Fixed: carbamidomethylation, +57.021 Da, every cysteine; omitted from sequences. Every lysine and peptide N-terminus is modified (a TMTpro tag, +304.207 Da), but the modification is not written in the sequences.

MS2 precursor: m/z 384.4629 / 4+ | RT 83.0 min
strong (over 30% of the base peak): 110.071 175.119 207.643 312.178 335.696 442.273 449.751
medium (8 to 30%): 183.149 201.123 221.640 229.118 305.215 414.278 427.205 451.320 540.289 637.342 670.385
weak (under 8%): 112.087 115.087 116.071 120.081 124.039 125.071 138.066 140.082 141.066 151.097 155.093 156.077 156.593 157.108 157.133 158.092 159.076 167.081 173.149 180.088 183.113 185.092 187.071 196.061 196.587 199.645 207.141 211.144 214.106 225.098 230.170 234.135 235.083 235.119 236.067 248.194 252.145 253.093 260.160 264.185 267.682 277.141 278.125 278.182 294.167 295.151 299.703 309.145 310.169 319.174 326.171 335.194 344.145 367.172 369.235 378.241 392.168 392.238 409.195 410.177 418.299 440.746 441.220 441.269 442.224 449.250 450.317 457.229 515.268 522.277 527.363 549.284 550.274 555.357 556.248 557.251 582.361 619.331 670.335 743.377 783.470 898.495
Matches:
#1 HLDLDPLDHR 0.99
Formula: C61[13C]7H108N18[15N]2O20; Mass error: +0.0 ppm; Share of listed intensity explained: 77%; Backbone bonds with an ion: 9 of 9; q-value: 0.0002; Species: Homo sapiens; Measured neutral mass: 1533.822 Da
Assignments: b3^2 (335.696), y2 (312.178), b1 (442.273), imm H (110.071), y1 (175.119), b5^2 (449.751), b1^2 (221.640), LD-CO internal (201.123), y3 (427.205), a1 (414.278), LD internal (229.118), b3 (670.385), PL-CO internal (183.149), cleaved tag (305.215), y4 (540.289), y5 (637.342), DH internal (253.093), b4^2 (392.238), y2^2 (156.593), y5^2 (319.174), y2-H2O (294.167), y2-NH3 (295.151), b2^2 (278.182), y1-NH3 (158.092), b2 (555.357), b5 (898.495), LDP internal (326.171), b5-H2O^2 (440.746), imm R-NH3 (112.087), DLD internal (344.145), y1-H2O (157.108), DH-CO internal (225.098), y3-H2O (409.195), y3-NH3 (410.177), PL internal (211.144), y5-H2O (619.331), y3^2 (214.106), y5-H2O^2 (310.169), LDLD internal (457.229), y4-H2O (522.277), a2 (527.363), b4 (783.470)

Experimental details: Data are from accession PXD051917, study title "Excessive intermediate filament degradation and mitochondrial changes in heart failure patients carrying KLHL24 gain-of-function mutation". The biological material was derived from Homo sapiens. The peptides result from digestion with trypsin. Mass spectrometer Orbitrap Exploris 480, fragmentation HCD.